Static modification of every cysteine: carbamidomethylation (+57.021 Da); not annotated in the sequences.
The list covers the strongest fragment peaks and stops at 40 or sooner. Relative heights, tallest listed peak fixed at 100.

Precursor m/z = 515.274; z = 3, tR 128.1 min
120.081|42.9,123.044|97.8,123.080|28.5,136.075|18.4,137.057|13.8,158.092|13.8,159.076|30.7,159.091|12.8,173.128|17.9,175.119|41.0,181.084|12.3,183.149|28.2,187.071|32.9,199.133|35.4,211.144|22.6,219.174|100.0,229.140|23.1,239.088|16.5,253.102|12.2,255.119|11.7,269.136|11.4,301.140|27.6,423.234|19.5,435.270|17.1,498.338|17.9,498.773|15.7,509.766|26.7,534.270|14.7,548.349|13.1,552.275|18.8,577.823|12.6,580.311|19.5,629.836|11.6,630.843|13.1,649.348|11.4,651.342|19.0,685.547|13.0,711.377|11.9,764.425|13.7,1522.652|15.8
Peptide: no reliable match

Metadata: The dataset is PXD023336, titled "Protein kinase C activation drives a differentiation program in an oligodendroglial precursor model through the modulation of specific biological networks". organism=Homo sapiens. The sample: strain: MO3.13 oligodendroglial cell line; material: cells; treatment: untreated control; medium: DMEM high glucose with 10% FBS. Proteolytic enzyme: trypsin. Note that the data were acquired on Q Exactive with HCD fragmentation.